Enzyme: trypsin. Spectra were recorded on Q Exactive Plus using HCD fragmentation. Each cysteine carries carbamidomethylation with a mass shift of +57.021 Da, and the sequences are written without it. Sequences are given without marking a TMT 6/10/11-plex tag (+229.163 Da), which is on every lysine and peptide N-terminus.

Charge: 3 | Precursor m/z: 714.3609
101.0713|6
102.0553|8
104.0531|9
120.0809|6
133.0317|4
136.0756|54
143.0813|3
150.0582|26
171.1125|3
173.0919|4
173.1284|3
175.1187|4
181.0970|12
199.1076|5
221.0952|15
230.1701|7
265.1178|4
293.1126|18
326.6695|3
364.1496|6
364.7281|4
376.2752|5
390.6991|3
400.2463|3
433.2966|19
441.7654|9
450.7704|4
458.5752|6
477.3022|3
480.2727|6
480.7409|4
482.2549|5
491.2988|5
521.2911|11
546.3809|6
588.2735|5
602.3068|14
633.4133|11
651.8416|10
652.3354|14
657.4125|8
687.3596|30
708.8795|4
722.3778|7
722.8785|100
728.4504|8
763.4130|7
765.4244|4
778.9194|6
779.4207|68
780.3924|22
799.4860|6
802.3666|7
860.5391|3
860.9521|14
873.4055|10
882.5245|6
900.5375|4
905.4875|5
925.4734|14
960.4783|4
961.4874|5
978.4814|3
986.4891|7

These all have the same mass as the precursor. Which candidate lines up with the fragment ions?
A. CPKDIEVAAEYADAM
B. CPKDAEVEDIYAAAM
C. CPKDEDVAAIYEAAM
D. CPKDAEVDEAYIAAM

The answer is C. In terms of matched b and y ions, the counts are 3 for A, 4 for B, 10 for C and 5 for D.

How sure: firm, 99%
What each peak is: 150.0582: y1, 221.0952: y2, 480.2727: b4++, 602.3068: b6++, 651.8416: b7++, 687.3596: b8++, 722.8785: b9++, 779.4207: b10++, 860.9521: b11++, 925.4734: b12++, 143.0813: AA internal, 171.1125: VA internal, 265.1178: YE-CO internal, 293.1126: YE internal, 364.1496: YEA internal, 102.0553: immonium E, 104.0531: immonium M, 136.0756: immonium Y, 230.1701: cleaved tag